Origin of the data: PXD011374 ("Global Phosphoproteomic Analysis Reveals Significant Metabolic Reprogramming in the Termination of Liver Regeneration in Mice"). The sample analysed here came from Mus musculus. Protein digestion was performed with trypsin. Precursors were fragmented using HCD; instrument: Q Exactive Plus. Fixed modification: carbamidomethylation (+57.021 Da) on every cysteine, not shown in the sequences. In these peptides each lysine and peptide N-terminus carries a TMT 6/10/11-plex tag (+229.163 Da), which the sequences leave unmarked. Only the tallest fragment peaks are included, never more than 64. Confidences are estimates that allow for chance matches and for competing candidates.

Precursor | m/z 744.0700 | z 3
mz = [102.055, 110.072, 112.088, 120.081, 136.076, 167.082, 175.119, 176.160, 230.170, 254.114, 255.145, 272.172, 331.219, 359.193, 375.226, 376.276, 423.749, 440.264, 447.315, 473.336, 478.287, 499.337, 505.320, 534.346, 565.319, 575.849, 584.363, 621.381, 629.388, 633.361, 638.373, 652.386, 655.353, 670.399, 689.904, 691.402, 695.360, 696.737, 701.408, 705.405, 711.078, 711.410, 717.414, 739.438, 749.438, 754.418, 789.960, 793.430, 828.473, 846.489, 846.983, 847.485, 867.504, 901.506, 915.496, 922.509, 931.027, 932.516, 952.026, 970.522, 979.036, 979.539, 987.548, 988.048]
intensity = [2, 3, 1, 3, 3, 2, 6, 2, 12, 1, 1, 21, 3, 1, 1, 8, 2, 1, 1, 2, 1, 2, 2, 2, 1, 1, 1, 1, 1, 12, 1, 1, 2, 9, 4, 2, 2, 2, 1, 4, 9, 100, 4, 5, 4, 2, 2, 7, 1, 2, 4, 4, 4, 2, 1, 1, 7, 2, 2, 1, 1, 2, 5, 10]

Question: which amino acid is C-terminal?
R, that is, arginine.

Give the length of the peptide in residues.
Length: 15 residues.

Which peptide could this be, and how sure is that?
- TFSLDKDIVTNVS[Phospho]PR | 99%

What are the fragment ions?
175.119 y1+; 272.172 y2+; 331.219 b1+; 478.287 b2+; 565.319 b3+; 793.430 b5+; 575.849 b6++; 633.361 b7++; 689.904 b8++; 739.438 b9++; 789.960 b10++; 846.983 b11++; 255.145 y2-NH3+; 440.264 y4-H3PO4+; 655.353 y6-H3PO4+; 754.418 y7-H3PO4+; 867.504 y8-H3PO4+; 670.399 y10-H3PO4++; 901.506 y14-H3PO4++; 931.027 b13-H3PO4++; 711.410 prec-H3PO4+++; 701.408 internal LDKD; 112.088 immonium R-NH3; 120.081 immonium F; 230.170 tag ion; 847.485 b11++ isotope